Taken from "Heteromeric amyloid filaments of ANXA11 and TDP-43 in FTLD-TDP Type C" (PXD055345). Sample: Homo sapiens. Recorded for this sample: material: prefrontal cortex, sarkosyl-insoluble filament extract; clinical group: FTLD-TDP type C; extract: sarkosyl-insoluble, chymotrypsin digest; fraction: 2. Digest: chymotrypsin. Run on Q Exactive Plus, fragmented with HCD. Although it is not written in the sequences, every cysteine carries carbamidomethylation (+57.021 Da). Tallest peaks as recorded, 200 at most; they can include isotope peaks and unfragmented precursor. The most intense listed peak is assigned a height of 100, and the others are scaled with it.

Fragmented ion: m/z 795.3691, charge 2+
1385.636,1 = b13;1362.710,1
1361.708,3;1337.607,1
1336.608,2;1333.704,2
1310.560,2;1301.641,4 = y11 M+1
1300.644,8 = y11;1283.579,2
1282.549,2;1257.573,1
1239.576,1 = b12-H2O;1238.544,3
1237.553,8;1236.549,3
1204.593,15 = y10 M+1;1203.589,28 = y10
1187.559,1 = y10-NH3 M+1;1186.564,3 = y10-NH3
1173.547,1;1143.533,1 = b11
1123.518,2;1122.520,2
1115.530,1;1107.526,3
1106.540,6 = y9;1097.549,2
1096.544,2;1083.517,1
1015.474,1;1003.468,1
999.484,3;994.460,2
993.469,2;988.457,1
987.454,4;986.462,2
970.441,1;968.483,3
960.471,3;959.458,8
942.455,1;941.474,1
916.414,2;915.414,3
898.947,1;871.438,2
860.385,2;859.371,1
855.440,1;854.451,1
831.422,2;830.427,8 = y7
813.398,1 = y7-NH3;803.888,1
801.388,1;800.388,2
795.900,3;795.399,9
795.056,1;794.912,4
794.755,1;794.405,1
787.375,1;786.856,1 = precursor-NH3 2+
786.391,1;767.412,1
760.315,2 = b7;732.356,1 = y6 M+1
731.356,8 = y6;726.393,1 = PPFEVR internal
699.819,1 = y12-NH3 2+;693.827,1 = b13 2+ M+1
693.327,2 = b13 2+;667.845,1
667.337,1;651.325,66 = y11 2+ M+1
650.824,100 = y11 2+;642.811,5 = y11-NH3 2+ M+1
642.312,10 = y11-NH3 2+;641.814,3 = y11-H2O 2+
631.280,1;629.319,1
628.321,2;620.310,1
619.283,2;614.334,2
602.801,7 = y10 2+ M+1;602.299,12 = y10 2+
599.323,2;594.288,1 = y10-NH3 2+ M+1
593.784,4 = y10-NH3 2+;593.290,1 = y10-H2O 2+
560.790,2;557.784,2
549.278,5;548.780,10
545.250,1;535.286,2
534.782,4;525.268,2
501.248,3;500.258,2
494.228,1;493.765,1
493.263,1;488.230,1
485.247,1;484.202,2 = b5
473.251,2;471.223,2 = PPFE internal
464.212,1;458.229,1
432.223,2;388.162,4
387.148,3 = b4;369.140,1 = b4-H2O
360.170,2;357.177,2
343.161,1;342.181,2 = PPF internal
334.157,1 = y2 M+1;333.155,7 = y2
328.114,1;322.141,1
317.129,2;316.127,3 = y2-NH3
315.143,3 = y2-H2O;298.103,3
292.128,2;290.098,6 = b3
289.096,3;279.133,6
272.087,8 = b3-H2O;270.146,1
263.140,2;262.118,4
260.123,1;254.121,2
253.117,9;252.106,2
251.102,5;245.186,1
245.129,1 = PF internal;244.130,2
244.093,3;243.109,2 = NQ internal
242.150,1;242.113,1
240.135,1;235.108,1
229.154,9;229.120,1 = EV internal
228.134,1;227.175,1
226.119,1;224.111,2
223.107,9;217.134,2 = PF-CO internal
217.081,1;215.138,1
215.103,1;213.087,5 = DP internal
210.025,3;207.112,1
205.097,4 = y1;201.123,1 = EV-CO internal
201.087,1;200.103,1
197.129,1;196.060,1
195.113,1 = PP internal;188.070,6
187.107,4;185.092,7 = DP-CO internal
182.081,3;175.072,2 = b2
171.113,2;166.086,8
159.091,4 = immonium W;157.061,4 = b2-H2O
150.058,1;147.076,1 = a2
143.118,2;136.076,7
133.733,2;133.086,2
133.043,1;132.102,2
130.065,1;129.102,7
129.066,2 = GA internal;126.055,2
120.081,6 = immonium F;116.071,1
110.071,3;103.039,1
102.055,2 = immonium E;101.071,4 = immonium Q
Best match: SSDPPFEVRGANQW, 99%
PTMs: none | Precursor error: -2.1 ppm | Matched intensity: 54% | Protein match: Pyruvate dehydrogenase E1 component subunit alpha, somatic form, mitochondrial (PDHA1, P08559) | Position in protein: 370-383 | Order taken from the database: F6-E7, R9-A11